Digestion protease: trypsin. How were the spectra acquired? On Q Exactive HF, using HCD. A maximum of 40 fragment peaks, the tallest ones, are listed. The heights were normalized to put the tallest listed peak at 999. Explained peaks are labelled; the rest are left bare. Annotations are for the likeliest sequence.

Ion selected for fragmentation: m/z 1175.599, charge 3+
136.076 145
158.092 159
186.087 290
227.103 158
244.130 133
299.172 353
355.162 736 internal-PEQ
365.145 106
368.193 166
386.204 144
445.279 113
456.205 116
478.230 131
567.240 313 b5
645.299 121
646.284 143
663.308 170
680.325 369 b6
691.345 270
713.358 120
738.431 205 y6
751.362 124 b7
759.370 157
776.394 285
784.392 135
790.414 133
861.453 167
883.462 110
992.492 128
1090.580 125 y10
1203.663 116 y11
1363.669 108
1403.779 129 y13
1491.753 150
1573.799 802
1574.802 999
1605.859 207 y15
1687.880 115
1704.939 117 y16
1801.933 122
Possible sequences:
- [Gln->pyro-Glu]-QTPEQIAEAALQEDVDVVAMSILSGAHPHLFPK - 0.90
Chemical formula: C157H246N40O50S
Calculated monoisotopic mass: 3523.7657 Da
Share of listed intensity explained: 28%
Backbone bonds with an ion: 9 of 32
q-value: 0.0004
Stretches of unproven order: Q1-Q5, E8-V17, A19-M20, S21-I22, S24-H27, P28-K33